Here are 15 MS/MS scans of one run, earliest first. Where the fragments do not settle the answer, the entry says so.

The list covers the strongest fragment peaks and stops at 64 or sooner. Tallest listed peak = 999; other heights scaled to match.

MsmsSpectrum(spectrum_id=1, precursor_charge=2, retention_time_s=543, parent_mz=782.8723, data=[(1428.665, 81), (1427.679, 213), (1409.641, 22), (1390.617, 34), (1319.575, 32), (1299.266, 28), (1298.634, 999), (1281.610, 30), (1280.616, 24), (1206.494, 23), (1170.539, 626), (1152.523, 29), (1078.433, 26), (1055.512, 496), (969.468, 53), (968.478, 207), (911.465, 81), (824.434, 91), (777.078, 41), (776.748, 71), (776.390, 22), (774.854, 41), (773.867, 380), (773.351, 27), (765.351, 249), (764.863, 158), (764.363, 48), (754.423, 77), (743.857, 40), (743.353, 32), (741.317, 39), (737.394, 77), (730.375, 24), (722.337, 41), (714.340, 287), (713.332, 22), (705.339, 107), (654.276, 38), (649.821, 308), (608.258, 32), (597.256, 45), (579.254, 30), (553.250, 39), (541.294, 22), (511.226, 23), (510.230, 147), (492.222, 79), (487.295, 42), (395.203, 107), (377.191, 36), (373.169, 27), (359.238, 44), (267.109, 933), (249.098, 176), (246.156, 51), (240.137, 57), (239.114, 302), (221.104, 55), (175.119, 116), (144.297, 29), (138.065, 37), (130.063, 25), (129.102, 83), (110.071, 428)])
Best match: HEKDSGSSSYQIAR
ID confidence: 0.99
Annotated peaks: {"110.071": "immonium H", "175.119": "y1+", "239.114": "a2+", "246.156": "y2+", "249.098": "b2-H2O+", "267.109": "b2+", "359.238": "y3+", "373.169": "internal EKD", "377.191": "b3-H2O+", "395.203": "b3+", "487.295": "y4+", "492.222": "b4-H2O+", "510.230": "b4+", "579.254": "b5-H2O+", "597.256": "b5+", "649.821": "y12++", "654.276": "b6+", "705.339": "y13-H2O++", "714.340": "y13++", "737.394": "y6+", "741.317": "b7+", "773.867": "prec-H2O++", "824.434": "y7+", "911.465": "y8+", "968.478": "y9+", "1055.512": "y10+", "1078.433": "b10+", "1152.523": "y11-H2O+", "1170.539": "y11+", "1206.494": "b11+", "1280.616": "y12-H2O+", "1281.610": "y12-NH3+", "1298.634": "y12+", "1319.575": "b12+", "1390.617": "b13+", "1427.679": "y13+"}

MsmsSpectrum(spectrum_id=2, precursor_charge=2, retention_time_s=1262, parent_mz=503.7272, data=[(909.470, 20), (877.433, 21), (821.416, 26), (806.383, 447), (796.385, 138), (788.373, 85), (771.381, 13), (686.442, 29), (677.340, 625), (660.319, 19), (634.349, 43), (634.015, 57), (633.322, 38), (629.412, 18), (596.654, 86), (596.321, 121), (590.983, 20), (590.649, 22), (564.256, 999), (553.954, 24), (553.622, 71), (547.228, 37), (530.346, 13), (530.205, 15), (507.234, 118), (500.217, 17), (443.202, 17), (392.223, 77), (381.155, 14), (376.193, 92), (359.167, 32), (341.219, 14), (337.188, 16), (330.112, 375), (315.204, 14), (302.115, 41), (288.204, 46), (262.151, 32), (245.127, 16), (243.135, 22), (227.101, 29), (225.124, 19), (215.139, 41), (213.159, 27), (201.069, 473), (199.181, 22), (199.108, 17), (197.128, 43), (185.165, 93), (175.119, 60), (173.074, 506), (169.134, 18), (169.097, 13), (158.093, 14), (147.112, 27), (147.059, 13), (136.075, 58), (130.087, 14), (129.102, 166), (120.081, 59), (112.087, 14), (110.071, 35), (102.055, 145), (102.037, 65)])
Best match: (+26)-CAELGMNSR
ID confidence: 0.90
Annotated peaks: {"102.037": "a1+", "102.055": "immonium E", "112.087": "immonium R-NH3", "158.093": "y1-NH3+", "173.074": "a2+", "175.119": "y1+", "201.069": "b2+", "215.139": "internal EL-CO", "225.124": "internal EL-H2O", "243.135": "internal EL", "245.127": "y2-NH3+", "262.151": "y2+", "302.115": "a3+", "330.112": "b3+", "359.167": "y3-NH3+", "376.193": "y3+", "500.217": "b5+", "507.234": "y4+", "547.228": "y5-NH3+", "564.256": "y5+", "660.319": "y6-NH3+", "677.340": "y6+", "788.373": "y7-H2O+", "806.383": "y7+"}

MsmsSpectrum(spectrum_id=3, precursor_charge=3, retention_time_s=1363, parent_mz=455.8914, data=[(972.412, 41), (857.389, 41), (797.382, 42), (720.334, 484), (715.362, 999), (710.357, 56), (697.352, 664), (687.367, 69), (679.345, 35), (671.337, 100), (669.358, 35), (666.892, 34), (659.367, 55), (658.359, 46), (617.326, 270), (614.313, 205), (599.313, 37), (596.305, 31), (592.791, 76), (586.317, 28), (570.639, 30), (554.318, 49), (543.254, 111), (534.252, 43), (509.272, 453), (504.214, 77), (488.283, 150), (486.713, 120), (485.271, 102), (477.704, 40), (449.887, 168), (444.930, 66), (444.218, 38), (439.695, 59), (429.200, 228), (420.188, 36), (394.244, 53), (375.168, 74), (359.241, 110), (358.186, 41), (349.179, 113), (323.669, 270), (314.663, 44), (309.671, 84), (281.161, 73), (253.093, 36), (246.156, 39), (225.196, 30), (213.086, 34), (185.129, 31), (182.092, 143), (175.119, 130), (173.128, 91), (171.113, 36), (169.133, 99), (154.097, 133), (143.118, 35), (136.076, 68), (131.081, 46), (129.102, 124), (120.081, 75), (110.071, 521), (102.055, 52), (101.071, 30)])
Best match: unknown

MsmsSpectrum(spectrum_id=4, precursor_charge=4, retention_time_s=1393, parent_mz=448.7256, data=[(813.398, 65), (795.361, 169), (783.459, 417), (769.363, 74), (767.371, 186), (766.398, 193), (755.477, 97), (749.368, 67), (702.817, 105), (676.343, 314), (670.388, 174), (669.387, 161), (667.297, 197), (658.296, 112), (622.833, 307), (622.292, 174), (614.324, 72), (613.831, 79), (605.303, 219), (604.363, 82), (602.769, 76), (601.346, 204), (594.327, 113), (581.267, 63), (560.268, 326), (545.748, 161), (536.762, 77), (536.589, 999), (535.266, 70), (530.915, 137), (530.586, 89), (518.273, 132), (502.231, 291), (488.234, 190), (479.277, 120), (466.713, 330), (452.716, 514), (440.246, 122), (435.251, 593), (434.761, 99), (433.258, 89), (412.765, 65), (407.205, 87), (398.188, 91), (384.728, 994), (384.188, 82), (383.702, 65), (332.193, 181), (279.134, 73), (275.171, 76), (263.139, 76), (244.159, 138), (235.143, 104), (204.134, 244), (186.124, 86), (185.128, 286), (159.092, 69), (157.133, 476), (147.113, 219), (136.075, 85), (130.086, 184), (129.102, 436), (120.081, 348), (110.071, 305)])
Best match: IAPGRYC(pam)FHASWGAGK
ID confidence: 0.65
Runners-up: another sequence or form - 0.35
Annotated peaks: {"110.071": "immonium H", "120.081": "immonium F", "129.102": "y1-H2O+", "130.086": "y1-NH3+", "136.075": "immonium Y", "147.113": "y1+", "157.133": "a2+", "159.092": "immonium W", "185.128": "b2+", "186.124": "y2-H2O+", "204.134": "y2+", "275.171": "y3+", "332.193": "y4+", "407.205": "y8++", "518.273": "y5+", "536.589": "y14+++", "560.268": "y15+++", "605.303": "y6+", "676.343": "y7+", "795.361": "internal PGRYC(pam)F", "813.398": "y8+"}

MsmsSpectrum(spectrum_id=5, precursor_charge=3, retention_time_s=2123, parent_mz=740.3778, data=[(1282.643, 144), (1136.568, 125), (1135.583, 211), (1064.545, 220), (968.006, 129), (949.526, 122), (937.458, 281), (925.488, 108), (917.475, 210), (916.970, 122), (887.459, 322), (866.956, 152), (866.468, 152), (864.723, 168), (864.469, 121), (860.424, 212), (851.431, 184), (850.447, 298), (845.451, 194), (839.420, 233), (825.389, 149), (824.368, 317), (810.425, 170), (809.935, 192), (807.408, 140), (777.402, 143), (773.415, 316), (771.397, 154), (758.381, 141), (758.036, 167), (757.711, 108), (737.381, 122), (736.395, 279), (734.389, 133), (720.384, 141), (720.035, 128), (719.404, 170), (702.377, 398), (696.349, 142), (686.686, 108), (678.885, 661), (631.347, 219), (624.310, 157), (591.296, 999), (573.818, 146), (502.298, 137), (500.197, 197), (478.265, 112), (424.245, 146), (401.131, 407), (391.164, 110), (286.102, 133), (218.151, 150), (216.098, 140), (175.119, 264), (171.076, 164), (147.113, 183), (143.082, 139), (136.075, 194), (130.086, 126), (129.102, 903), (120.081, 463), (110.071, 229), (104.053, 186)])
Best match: HLNGEC(pam)VLFADVMTDSIKR
ID confidence: 0.35
Runners-up: another sequence or form - 0.65
Annotated peaks: {"104.053": "immonium M", "110.071": "immonium H", "120.081": "immonium F", "175.119": "y1+", "702.377": "y6-NH3+", "719.404": "y6+", "824.368": "b7+", "850.447": "y7+", "937.458": "b8+", "949.526": "y8+", "1064.545": "y9+", "1135.583": "y10+", "1282.643": "y11+"}

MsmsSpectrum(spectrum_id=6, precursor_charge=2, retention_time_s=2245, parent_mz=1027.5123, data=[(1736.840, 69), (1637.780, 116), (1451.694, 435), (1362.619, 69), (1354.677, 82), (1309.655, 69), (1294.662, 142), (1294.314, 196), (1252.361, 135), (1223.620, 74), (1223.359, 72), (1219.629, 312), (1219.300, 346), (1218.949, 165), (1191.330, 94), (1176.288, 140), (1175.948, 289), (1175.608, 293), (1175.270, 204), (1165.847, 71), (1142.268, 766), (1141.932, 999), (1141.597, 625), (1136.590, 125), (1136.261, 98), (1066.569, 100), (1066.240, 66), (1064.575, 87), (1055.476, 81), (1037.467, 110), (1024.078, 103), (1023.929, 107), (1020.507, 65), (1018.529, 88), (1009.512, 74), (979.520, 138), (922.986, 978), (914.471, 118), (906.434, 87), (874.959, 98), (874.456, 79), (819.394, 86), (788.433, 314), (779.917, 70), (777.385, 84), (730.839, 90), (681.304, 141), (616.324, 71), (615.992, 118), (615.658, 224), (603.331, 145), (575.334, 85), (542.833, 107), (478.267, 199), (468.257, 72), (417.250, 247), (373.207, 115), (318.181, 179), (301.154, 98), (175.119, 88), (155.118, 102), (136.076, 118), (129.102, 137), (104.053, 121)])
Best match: (+26)-YKVWPSFDEITTSTPEK
ID confidence: 0.35
Runners-up: another sequence or form - 0.65
Annotated peaks: {"129.102": "y1-H2O+", "136.076": "immonium Y", "301.154": "b2-NH3+", "318.181": "b2+", "373.207": "y3+", "417.250": "b3+", "575.334": "a4+", "603.331": "b4+", "819.394": "y14++", "1451.694": "y13+", "1637.780": "y14+", "1736.840": "y15+"}

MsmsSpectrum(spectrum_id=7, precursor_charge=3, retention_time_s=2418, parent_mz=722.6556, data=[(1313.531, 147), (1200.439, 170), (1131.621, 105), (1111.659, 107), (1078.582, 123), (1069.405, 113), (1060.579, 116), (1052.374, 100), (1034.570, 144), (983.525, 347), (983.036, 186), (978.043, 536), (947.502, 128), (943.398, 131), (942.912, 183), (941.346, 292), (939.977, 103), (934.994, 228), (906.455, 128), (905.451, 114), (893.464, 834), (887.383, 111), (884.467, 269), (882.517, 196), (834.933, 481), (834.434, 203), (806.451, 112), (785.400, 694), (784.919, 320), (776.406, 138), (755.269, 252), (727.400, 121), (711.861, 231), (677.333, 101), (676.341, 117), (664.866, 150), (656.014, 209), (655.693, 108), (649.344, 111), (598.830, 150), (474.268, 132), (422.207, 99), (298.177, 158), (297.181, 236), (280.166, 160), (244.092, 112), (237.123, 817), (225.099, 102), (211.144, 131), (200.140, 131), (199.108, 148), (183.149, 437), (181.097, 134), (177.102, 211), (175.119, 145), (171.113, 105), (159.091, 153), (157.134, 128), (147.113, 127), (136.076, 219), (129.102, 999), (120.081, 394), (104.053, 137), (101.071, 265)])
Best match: TYQNFAKLMQWCDDC(pam)TK
ID confidence: 0.75
Runners-up: another sequence or form - 0.25
Annotated peaks: {"101.071": "immonium Q", "104.053": "immonium M", "120.081": "immonium F", "129.102": "y1-H2O+", "136.076": "immonium Y", "147.113": "y1+", "159.091": "immonium W", "237.123": "a2+", "422.207": "y3+", "755.269": "y6+", "887.383": "y14++", "941.346": "y7+", "942.912": "y15-NH3++", "1052.374": "y8-NH3+", "1069.405": "y8+", "1200.439": "y9+", "1313.531": "y10+"}

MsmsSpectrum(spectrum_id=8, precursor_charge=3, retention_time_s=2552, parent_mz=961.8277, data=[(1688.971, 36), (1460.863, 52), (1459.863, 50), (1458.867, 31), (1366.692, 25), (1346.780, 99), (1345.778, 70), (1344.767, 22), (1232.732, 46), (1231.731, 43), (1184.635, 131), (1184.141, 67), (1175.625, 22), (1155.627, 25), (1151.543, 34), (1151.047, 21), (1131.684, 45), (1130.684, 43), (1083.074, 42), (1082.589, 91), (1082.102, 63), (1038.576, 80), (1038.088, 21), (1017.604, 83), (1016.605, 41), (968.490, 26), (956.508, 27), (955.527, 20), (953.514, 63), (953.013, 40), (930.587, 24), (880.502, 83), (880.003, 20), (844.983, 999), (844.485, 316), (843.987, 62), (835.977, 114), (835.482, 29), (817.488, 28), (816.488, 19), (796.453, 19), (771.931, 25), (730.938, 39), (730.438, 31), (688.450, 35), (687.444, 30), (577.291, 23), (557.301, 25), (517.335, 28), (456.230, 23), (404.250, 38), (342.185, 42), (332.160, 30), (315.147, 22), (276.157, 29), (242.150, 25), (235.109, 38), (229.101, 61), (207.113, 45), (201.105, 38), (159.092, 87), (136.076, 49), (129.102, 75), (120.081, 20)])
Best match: SDWQGFSPLNDFTGPLLDNLKRHPK as its M+1 isotope
ID confidence: 0.15
Runners-up: KPDYDTDKLIEVSEMLKPVYDSLGK - 0.10; SDWQGFSPLNDFTGPLLDN(deam)LKRHPK - 0.10; SDWQGFSPLN(deam)DFTGPLLDNLKRHPK - 0.10; another sequence or form - 0.55
Annotated peaks (best match): {"120.081": "immonium F", "129.102": "y1-H2O+", "159.092": "immonium W", "1038.088": "y18++"}

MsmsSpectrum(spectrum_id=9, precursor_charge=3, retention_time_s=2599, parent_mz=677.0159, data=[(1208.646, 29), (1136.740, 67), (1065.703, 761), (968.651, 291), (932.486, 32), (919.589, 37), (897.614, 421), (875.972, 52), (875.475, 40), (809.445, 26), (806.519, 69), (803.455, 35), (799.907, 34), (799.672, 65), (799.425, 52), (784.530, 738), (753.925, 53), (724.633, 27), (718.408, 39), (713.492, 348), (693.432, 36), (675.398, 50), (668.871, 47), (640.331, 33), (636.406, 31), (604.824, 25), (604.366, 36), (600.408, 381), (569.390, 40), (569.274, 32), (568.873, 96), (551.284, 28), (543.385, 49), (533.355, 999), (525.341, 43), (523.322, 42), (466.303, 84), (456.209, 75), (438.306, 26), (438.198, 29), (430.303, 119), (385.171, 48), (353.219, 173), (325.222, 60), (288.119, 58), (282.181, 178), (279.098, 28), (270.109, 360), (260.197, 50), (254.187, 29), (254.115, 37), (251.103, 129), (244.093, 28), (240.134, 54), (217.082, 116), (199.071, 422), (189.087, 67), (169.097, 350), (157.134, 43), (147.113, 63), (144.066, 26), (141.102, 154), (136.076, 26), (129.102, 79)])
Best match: DYDQAVKYLEQAMKVAR as its M+1 isotope
ID confidence: 0.90
Annotated peaks: {"136.076": "immonium Y", "251.103": "a2+", "279.098": "b2+", "604.366": "y5+", "604.824": "y10++", "668.871": "y11++", "675.398": "y6+", "718.408": "y12++", "753.925": "y13++", "803.455": "y7+", "809.445": "y14-NH3++", "875.475": "y15++", "875.972": "y15++ isotope", "932.486": "y8+", "1208.646": "y10+"}

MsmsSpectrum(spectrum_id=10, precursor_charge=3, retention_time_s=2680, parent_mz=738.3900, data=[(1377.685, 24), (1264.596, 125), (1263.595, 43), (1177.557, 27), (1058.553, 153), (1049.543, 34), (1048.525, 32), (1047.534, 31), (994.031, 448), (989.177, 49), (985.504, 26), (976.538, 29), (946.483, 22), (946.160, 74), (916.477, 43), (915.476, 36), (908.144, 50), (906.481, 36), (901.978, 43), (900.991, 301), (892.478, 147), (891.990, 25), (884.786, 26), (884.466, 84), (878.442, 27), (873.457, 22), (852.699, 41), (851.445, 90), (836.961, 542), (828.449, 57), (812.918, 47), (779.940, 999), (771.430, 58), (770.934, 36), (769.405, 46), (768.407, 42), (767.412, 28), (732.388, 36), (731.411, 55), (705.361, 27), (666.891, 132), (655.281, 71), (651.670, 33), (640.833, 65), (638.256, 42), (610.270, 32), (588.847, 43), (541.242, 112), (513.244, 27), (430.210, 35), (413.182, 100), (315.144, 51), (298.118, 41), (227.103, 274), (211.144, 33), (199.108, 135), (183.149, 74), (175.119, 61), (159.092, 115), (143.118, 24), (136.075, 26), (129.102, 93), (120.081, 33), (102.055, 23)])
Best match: PEWQNPEGVSLSAILFGGRR
ID confidence: 0.90
Annotated peaks: {"102.055": "immonium E", "120.081": "immonium F", "159.092": "immonium W", "175.119": "y1+", "199.108": "a2+", "227.103": "b2+", "315.144": "internal WQ", "413.182": "b3+", "513.244": "a4+", "541.242": "b4+", "588.847": "y11++", "638.256": "b5-NH3+", "655.281": "b5+", "666.891": "y13++", "731.411": "y14++", "732.388": "prec-H2O+++", "770.934": "y15-H2O++", "771.430": "y15-NH3++", "779.940": "y15++", "828.449": "y16-NH3++", "836.961": "y16++", "891.990": "y17-H2O++", "892.478": "y17-NH3++", "900.991": "y17++", "994.031": "y18++", "1049.543": "y19-H2O++", "1058.553": "y19++"}

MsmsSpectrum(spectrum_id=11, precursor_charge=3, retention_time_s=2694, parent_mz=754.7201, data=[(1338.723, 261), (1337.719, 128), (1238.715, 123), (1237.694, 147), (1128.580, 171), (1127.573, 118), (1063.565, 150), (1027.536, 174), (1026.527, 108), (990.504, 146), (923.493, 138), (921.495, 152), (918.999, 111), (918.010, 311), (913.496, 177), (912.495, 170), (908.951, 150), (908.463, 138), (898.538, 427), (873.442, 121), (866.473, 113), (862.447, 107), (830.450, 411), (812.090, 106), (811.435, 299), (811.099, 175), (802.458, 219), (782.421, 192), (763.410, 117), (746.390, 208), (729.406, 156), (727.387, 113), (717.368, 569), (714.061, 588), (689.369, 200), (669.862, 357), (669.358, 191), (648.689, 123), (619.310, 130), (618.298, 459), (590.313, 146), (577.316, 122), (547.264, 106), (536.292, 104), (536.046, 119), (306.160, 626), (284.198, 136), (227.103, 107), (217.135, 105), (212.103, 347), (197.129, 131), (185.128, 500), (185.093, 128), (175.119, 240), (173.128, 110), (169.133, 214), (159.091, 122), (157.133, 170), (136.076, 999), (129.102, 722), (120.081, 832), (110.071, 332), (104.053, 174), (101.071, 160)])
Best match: IAVYAGSFDPLTN(deam)GHLWMIR
ID confidence: 0.75
Runners-up: another sequence or form - 0.25
Annotated peaks: {"104.053": "immonium M", "110.071": "immonium H", "120.081": "immonium F", "136.076": "immonium Y", "157.133": "a2+", "159.091": "immonium W", "175.119": "y1+", "185.128": "b2+", "284.198": "b3+", "669.862": "y11++", "727.387": "y12++", "908.463": "y16++", "912.495": "y7+", "913.496": "y7+ isotope", "1027.536": "y8+", "1128.580": "y9+", "1338.723": "y11+"}

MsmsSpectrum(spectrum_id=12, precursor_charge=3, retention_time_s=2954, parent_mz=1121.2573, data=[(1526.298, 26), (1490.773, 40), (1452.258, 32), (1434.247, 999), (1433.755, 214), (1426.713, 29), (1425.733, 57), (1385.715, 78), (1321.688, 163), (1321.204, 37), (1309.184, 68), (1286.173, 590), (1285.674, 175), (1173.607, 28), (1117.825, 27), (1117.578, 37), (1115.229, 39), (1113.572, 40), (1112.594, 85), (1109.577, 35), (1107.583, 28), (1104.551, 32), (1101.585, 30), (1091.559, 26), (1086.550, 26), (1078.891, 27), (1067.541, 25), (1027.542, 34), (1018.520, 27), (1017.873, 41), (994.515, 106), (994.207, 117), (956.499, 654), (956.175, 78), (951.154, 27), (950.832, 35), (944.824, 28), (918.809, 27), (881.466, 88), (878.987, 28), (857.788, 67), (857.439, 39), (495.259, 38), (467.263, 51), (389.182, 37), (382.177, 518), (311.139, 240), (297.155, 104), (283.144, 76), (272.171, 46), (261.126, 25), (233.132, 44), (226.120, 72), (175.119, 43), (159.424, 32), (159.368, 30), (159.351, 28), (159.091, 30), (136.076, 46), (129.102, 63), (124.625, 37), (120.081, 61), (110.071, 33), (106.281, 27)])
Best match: FYALPQAPQQYKQ(deam)LLMVAGMERYFQIAR
ID confidence: 0.35
Runners-up: FYALPQAPQQYKQLLMVAGMERYFQ(deam)IAR - 0.30; FYALPQAPQQ(deam)YKQLLMVAGMERYFQIAR - 0.10; another sequence or form - 0.25
The fragments leave the site open.
Annotated peaks (best match): {"120.081": "immonium F", "136.076": "immonium Y", "175.119": "y1+", "226.120": "internal PQ", "283.144": "a2+", "297.155": "internal PQA", "311.139": "b2+", "382.177": "b3+", "467.263": "a4+", "495.259": "b4+", "1017.873": "y26+++", "1109.577": "y18++", "1115.229": "prec-H2O+++", "1173.607": "y19++", "1286.173": "y21++", "1321.688": "y22++", "1385.715": "y23++", "1425.733": "y24-NH3++", "1434.247": "y24++", "1490.773": "y25++", "1526.298": "y26++"}

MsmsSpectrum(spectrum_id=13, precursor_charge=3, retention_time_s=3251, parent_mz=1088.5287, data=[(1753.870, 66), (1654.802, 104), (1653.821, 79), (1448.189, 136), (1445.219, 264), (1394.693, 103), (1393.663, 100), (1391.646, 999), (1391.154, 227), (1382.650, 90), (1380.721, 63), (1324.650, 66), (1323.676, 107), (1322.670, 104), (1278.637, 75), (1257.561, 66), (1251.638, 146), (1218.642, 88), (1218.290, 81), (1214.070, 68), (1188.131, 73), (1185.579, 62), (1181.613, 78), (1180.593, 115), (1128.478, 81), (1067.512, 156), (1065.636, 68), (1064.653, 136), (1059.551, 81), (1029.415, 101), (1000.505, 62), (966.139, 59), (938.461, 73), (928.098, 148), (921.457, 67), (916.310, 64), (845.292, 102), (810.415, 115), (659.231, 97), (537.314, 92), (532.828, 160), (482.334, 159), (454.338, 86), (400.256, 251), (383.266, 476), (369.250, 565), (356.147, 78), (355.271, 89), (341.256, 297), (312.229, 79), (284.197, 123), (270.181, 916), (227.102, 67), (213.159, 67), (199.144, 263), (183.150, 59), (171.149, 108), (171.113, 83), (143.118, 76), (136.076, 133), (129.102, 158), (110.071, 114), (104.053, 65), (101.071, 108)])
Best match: unidentified

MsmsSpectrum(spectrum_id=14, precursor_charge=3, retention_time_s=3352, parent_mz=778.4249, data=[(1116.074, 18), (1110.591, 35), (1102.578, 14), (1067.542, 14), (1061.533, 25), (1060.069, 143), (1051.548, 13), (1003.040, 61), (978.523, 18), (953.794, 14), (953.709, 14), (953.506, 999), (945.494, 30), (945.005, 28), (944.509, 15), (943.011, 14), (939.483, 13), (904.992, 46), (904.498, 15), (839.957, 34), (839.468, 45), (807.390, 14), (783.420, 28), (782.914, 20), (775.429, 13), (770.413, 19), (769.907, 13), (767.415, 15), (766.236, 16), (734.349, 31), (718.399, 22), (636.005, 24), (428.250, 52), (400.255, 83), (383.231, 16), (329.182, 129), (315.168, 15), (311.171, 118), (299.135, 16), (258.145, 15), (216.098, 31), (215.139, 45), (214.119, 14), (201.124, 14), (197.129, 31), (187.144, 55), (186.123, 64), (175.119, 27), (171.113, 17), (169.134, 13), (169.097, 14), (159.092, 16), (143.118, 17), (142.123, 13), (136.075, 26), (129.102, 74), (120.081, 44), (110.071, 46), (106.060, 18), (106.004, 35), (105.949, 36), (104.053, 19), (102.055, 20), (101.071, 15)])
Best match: LTNVPM(ox)LEVLRFIC(pam)SNAGLR
ID confidence: 0.35
Runners-up: another sequence or form - 0.65
Annotated peaks: {"102.055": "immonium E", "104.053": "immonium M", "120.081": "immonium F", "143.118": "internal GL-CO", "171.113": "internal GL", "175.119": "y1+", "186.123": "internal NV-CO", "187.144": "a2+", "197.129": "b2-H2O+", "214.119": "internal NV", "215.139": "b2+", "216.098": "internal TN", "311.171": "b3-H2O+", "315.168": "internal TNV", "329.182": "b3+", "400.255": "a4+", "428.250": "b4+", "767.415": "b7-H2O+", "944.509": "y16-H2O++", "945.005": "y16-NH3++", "953.506": "y16++", "1003.040": "y17++", "1051.548": "y9+", "1060.069": "y18++", "1110.591": "y19++"}

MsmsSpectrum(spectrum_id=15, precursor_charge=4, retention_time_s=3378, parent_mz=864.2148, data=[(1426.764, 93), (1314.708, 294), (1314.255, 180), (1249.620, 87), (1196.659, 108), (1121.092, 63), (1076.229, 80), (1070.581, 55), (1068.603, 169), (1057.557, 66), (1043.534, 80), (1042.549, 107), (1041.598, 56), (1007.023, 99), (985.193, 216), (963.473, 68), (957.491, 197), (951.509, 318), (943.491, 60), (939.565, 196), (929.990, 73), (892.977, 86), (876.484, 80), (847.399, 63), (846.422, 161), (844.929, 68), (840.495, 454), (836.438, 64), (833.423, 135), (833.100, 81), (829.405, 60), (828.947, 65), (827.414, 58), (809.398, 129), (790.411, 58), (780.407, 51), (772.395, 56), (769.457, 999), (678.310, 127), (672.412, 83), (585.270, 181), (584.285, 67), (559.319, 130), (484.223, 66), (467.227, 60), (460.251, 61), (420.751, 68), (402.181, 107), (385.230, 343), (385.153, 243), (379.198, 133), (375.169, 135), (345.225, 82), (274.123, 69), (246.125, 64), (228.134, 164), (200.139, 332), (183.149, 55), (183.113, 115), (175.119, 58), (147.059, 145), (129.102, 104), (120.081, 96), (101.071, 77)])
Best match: QVC(pam)VTPGAPGFEDKIRDFIIQEVAPLVDAVR
ID confidence: 0.90
Annotated peaks: {"101.071": "a1+", "120.081": "immonium F", "175.119": "y1+", "200.139": "a2+", "228.134": "b2+", "246.125": "internal VC(pam)-CO", "274.123": "internal VC(pam)", "345.225": "y3+", "375.169": "internal C(pam)VT", "385.153": "b3-NH3+", "385.230": "y7++", "402.181": "b3+", "420.751": "y8++", "460.251": "y4+", "484.223": "b4-NH3+", "559.319": "y5+", "584.285": "b5-H2O+", "585.270": "b5-NH3+", "672.412": "y6+", "769.457": "y7+", "809.398": "b8-H2O+", "827.414": "b8+", "840.495": "y8+", "876.484": "y23+++", "939.565": "y9+", "951.509": "y26+++", "963.473": "b10-H2O+", "985.193": "y27+++", "1041.598": "y18++", "1068.603": "y10+", "1076.229": "y29+++", "1196.659": "y11+", "1249.620": "b22-NH3++", "1426.764": "y26++"}

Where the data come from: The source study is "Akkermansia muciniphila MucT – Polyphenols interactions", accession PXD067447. Organism of origin: Akkermansia muciniphila ATCC BAA-835. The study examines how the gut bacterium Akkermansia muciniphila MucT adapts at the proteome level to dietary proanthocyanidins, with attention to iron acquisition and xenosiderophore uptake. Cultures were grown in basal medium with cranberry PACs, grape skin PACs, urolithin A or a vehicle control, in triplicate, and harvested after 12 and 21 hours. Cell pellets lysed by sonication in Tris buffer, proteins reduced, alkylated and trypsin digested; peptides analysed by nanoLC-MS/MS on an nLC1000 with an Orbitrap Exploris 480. Recorded for this sample: strain: MucT (ATCC BAA-835); material: cells; medium: basal medium; treatment: vehicle control; time: 12 h. The protease used was trypsin. Peptides were fragmented with HCD and the spectra were recorded on Orbitrap Exploris 480.